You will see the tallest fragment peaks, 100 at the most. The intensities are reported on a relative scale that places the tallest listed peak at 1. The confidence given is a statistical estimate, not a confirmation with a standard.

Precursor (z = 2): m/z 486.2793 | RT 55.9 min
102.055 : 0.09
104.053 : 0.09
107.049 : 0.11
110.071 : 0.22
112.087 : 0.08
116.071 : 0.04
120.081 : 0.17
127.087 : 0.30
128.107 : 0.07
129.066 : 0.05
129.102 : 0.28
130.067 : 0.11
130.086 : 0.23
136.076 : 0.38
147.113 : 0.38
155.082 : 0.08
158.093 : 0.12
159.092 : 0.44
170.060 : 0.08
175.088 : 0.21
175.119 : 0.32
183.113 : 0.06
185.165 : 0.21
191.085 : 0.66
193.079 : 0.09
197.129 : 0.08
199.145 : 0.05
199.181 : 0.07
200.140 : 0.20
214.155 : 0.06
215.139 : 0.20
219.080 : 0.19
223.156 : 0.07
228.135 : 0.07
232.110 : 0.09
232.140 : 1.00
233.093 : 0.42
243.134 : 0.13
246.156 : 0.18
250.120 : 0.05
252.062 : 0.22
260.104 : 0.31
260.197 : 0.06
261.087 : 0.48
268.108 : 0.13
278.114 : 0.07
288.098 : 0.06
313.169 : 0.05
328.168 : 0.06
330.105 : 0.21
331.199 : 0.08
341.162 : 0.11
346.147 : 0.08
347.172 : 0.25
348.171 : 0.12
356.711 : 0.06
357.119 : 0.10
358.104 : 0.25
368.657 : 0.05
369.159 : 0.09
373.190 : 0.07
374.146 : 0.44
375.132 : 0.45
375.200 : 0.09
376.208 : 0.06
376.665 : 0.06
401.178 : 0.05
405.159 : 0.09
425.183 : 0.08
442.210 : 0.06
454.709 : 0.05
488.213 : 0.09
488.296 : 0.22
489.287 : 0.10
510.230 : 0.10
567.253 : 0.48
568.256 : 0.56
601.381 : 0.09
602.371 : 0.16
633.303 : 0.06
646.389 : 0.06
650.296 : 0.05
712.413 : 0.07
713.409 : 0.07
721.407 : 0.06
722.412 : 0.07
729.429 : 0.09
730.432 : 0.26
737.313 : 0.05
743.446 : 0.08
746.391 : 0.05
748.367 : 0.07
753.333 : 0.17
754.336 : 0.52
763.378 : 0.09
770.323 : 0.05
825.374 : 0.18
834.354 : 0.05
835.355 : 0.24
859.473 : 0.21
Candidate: IEQLIEAR
Match probability: 90%
Mods: none
Monoisotopic mass: 970.5447 Da
Share of listed intensity explained: 8%
Protein match: Eukaryotic translation initiation factor 3 subunit A (A0A8R2APM8)
Position in protein: 737-744
Organism: Bombyx mori
Precursor neutral mass: 970.544 Da
Labelled peaks: 175.119 -> y1, 215.139 -> a2, 246.156 -> y2, 243.134 -> b2, 158.093 -> y1-NH3, 375.200 -> y3, 102.055 -> immonium E, 729.429 -> y6, 112.087 -> immonium R-NH3

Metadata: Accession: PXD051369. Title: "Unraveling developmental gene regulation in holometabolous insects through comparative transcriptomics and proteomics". Sampled organism(s): Bombyx mori. Sample details: material: whole animal; time: egg, freshly laid (white); stage: egg. The protein sample was treated with trypsin for digestion. MS2 spectra: HCD, acquired on Orbitrap Exploris 480.